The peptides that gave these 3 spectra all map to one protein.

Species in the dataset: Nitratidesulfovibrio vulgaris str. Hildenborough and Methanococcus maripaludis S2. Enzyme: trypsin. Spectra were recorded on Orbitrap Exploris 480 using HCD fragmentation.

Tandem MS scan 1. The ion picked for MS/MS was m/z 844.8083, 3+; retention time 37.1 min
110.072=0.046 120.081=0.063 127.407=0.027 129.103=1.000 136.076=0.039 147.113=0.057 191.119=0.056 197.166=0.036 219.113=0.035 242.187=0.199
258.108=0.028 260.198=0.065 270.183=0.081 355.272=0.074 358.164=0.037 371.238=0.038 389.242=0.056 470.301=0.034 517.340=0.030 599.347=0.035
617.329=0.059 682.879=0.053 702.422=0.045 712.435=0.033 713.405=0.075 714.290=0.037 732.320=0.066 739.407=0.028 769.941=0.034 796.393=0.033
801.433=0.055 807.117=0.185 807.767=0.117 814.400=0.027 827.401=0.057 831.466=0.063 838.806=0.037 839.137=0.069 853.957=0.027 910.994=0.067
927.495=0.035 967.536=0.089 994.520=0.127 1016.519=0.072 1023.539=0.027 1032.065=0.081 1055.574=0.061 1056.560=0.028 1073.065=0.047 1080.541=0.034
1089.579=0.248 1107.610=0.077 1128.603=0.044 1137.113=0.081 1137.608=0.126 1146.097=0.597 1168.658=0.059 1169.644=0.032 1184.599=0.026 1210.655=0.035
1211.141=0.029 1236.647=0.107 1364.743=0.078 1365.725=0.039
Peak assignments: {"y1": 147.113, "y2": 260.198, "y3": 389.242, "y4": 517.340, "y6": 702.422, "y7": 831.466, "y8": 994.520, "y9": 1107.610, "y10": 1236.647, "y11": 1364.743, "y11(2+)": 682.879, "y12(2+)": 739.407, "y14(2+)": 853.957, "y15(2+)": 910.994, "y16(2+)": 967.536, "y17(2+)": 1032.065, "y18(2+)": 1089.579, "y19(2+)": 1146.097, "b2": 242.187, "b3": 355.272, "b4": 470.301, "b5": 599.347, "b6": 712.435, "b9": 1055.574, "b10": 1168.658, "b12(2+)": 713.405, "b13(2+)": 769.941, "b19(2+)": 1137.113, "y1-H2O": 129.103, "y17-NH3(2+)": 1023.539, "y19-NH3(2+)": 1137.608, "b19-NH3(2+)": 1128.603, "p-H2O(3+)": 838.806, "p-NH3(3+)": 839.137, "int. LDE": 358.164, "imm(Y)": 136.076}
Potential peptides:
  IKLDEINTQIKELYENAKELK - 0.99

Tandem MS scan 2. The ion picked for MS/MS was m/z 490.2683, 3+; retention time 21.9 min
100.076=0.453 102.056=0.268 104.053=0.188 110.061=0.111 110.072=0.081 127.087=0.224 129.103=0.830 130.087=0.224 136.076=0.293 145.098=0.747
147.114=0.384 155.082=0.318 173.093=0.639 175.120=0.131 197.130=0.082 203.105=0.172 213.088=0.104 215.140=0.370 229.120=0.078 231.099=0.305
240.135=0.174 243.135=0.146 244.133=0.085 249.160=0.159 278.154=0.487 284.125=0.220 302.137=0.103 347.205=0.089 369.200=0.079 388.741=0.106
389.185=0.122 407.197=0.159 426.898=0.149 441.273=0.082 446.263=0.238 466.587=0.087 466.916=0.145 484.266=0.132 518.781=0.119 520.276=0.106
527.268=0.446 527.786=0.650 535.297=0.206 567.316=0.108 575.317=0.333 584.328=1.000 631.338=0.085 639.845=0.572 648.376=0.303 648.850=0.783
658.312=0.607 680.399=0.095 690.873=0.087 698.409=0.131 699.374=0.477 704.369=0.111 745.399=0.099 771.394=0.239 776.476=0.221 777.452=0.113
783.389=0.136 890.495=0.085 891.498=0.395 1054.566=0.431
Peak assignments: {"y1": 147.114, "y2": 278.154, "y3": 407.197, "y4": 535.297, "y5": 648.376, "y6": 776.476, "y6(2+)": 388.741, "y7": 891.498, "y8": 1054.566, "y8(2+)": 527.786, "y9(2+)": 584.328, "y10(2+)": 648.850, "y11(2+)": 699.374, "y11(3+)": 466.587, "b2": 173.093, "b3": 302.137, "y1-H2O": 129.103, "y1-NH3": 130.087, "y3-H2O": 389.185, "y8-H2O(2+)": 518.781, "y9-H2O(2+)": 575.317, "y10-H2O(2+)": 639.845, "b2-H2O": 155.082, "b3-H2O": 284.125, "a2": 145.098, "int. TE-CO": 203.105, "int. TE-H2O": 213.088, "int. EL-CO": 215.140, "int. TE": 231.099, "int. EL": 243.135, "int. LYDK": 520.276, "imm(E)": 102.056, "imm(M)": 104.053, "imm(Y)": 136.076, "y11(3+) 13C": 466.916}
Potential peptides:
  ATELYDKLKEMK - 0.90

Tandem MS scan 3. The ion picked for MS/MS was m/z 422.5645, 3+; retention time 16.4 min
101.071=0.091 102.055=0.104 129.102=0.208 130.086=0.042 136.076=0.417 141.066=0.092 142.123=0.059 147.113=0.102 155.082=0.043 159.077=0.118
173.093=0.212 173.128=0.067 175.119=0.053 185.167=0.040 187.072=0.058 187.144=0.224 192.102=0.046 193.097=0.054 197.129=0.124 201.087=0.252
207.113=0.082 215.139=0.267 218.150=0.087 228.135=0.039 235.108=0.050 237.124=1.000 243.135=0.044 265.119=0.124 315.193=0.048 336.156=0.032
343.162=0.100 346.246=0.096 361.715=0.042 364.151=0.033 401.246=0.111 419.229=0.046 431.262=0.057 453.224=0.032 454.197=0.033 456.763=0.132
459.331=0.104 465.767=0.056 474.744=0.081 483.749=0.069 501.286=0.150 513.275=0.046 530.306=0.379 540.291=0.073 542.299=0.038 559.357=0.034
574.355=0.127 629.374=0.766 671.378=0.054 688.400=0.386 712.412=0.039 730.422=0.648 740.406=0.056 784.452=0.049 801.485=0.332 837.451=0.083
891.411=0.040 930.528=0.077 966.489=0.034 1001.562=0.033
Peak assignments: {"y1": 147.113, "y2": 218.150, "y3": 346.246, "y4": 459.331, "y5": 574.355, "y6": 688.400, "y7": 801.485, "y7(2+)": 401.246, "y8": 930.528, "y8(2+)": 465.767, "y9": 1001.562, "y9(2+)": 501.286, "b2": 265.119, "b3": 336.156, "y1-H2O": 129.102, "y1-NH3": 130.086, "y6-NH3": 671.378, "y7-NH3": 784.452, "y8-H2O(2+)": 456.763, "a2": 237.124, "int. AE-CO": 173.093, "int. AE": 201.087, "int. YA-CO": 207.113, "int. EI-CO": 215.139, "int. IN": 228.135, "int. YA": 235.108, "int. EI": 243.135, "int. IND": 343.162, "int. YAE": 364.151, "imm(E)": 102.055, "imm(Y)": 136.076}
Potential peptides:
  TYAEINDLKAK - 0.99
Likely also present: GELEDYKLNGK [z=3] - b2 187.072, y4 431.262, y5 559.357, y7 837.451, y8 966.489

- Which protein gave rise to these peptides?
  Phosphoserine phosphatase (MMP0542, Q6LZT1, Methanococcus maripaludis).

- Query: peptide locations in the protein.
  IKLDEINTQIKELYENAKELK (17-37), TYAEINDLKAK (178-188), ATELYDKLKEMK (189-200).

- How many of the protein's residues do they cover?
  Coverage by residue: 44 of 209 (21%).